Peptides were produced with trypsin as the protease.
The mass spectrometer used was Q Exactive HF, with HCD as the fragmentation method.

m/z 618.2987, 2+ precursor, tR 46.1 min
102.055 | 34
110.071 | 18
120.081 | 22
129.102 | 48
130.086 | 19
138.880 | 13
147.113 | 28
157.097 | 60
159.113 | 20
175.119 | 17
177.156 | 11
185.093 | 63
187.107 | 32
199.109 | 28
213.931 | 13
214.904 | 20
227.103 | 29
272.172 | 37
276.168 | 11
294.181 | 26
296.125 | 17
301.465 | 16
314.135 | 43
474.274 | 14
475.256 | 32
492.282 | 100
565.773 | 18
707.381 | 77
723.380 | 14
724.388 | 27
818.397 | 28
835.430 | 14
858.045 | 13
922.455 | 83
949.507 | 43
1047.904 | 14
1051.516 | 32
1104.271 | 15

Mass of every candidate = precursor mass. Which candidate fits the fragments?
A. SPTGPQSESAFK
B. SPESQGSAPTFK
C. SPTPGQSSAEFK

SPESQGSAPTFK (B).

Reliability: 99%
Annotated peaks:
102.055 immonium E
120.081 immonium F
129.102 y1-H2O
130.086 y1-NH3
147.113 y1
157.097 a2
185.093 b2
199.109 internal PT
227.103 internal PE
276.168 y2-H2O
294.181 y2
296.125 b3-H2O
314.135 b3
474.274 y4-H2O
475.256 y4-NH3
492.282 y4
565.773 y11-H2O^2
707.381 y7
818.397 y8-NH3
835.430 y8
922.455 y9
1051.516 y10